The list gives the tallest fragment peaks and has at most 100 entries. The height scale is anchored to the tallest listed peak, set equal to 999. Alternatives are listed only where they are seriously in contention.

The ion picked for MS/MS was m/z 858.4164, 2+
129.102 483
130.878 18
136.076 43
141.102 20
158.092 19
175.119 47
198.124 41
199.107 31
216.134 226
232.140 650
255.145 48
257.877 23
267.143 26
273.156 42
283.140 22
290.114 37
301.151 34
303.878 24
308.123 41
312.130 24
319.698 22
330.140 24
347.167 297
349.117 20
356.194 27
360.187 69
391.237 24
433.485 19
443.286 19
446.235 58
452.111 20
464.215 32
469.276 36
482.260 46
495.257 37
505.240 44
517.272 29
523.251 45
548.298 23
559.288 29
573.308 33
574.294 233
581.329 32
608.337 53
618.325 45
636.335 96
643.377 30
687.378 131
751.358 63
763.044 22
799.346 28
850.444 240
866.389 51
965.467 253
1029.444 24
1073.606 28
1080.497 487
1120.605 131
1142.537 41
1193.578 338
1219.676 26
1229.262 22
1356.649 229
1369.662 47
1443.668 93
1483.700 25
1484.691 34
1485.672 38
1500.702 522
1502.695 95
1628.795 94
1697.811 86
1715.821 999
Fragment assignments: 175.119 y1 +R, 232.140 y2 +G, 347.167 y3 +N[Deamidated], 446.235 y4 +V, 517.272 y5 +A, 574.294 y6 +G, 687.378 y7 +L, 850.444 y8 +Y, 965.467 y9 +D, 1080.497 y10 +D, 1193.578 y11 +I, 1356.649 y12 +Y, 1443.668 y13 +S, 1500.702 y14 +G, 1628.795 y15 +K, 216.134 b2 +SK, 273.156 b3 +G, 360.187 b4 +S, 523.251 b5 +Y, 636.335 b6 +I, 751.358 b7 +D, 866.389 b8 +D, 1029.444 b9 +Y, 1142.537 b10 +L, 1369.662 b13 +GAV, 1484.691 b14 +N[Deamidated], 158.092 y1-NH3, 330.140 y3-NH3, 198.124 b2-H2O, 199.107 b2-NH3, 255.145 b3-H2O, 505.240 b5-H2O, 618.325 b6-H2O, 495.257 a5, 608.337 a6, 1715.821 p, 290.114 internal-GSY-H2O, 308.123 internal-GSY, 136.076 imm(Y)
Assignment: SKGSYIDDYLGAVN[Deamidated]GR
Conf.: 0.99
Modifications: deamidation on N14
Formula: C74H114N20O27
Monoisotopic mass: 1714.8162 Da
Error: +1.2 ppm
Source protein: Putative subtilase family protein (NCAV_0189, A0A2K5AP55)
Residues: 467-482
Species: Candidatus Nitrosocaldus
Order not shown by the fragments: none

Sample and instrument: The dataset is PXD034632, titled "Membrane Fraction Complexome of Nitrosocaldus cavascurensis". Sample organism: Candidatus Nitrosocaldus cavascurensis. Experimental condition: material: cell membrane fraction; medium: freshwater medium with 1 mM ammonium chloride and 1 mM pyruvate; setting: bioreactor batch culture at 68 °C, pH 7.0; extract: n-dodecyl-beta-D-maltoside solubilized membrane proteins, blue-native PAGE gel bands. Digestion enzyme: trypsin. The data come from Q Exactive HF. Fragment m/z values are singly charged equivalents where a charge could be assigned, and as recorded otherwise.